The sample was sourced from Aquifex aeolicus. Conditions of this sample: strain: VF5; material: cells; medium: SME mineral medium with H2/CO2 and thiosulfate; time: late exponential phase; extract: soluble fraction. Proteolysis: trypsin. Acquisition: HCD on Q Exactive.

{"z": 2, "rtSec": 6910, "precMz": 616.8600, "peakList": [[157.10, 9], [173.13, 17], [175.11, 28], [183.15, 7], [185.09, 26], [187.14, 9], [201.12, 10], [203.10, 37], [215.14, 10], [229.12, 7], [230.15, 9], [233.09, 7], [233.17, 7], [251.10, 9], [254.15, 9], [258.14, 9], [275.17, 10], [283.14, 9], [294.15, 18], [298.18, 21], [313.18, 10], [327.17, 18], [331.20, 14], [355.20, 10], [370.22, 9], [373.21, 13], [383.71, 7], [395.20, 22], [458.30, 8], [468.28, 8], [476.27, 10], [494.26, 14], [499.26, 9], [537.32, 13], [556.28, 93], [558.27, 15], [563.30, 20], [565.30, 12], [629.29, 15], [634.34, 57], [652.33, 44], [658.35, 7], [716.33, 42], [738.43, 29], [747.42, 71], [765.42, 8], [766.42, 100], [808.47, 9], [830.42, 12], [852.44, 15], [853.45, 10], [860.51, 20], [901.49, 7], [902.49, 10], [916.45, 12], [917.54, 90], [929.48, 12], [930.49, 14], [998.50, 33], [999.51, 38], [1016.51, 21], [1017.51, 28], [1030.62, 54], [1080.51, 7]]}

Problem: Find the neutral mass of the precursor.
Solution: From (m/z − 1.00728) × 2 we get 1231.705 Da.

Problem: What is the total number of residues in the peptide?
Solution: 12 residues.

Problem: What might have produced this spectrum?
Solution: TTLGLIASSLEK
Reliability: very high
Alternative assignments: none close

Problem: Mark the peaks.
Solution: y4 = 476.27, y5 = 563.30, y6 = 634.34, y7 = 747.42, y8 = 860.51, y9 = 917.54, y10 = 1030.62, b2 = 203.10, b4 = 373.21, y2-H2O = 258.14, b2-H2O = 185.09, b3-H2O = 298.18, b4-H2O = 355.20, b5-H2O = 468.28, a2 = 175.11

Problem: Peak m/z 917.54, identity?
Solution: At m/z 917.54: y9, corresponding to the last 9 residues (GLIASSLEK), charge 1+.

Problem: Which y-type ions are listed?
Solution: y4, y5, y6, y7, y8, y9 and y10.

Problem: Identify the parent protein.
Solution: Adenylosuccinate lyase (purB, O66856), residues 227 to 238.